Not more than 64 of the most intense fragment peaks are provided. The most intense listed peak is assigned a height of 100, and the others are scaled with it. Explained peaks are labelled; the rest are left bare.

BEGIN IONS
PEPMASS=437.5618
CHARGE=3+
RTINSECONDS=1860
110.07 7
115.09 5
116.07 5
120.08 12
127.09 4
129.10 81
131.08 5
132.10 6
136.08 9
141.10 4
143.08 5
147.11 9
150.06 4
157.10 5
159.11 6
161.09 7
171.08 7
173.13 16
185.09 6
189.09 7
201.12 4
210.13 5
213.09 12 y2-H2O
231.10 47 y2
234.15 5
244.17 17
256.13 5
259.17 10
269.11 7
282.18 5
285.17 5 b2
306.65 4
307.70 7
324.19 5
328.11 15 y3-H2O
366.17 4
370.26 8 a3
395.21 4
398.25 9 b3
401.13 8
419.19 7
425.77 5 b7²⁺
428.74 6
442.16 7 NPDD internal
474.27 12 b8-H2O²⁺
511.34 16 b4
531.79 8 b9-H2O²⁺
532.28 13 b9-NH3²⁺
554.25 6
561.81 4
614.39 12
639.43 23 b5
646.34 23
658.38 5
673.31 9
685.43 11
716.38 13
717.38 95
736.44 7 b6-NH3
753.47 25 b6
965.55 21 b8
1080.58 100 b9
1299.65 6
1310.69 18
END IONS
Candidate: RQILKNPDDPD
Posterior probability: 99%
Matched intensity: 39%
Cleavages seen: 8 of 10
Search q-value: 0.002
Protein: Filaggrin (FLG, P20930)
Neutral mass: 1309.664 Da

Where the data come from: The sample was obtained from Homo sapiens. The sample: material: primary tumor tissue (colon); clinical group: colorectal adenocarcinoma; extract: HLA class I peptides (W6/32 immunoprecipitation). No protease digestion was performed before the peptides were measured. Mass spectrometer: Orbitrap Ascend.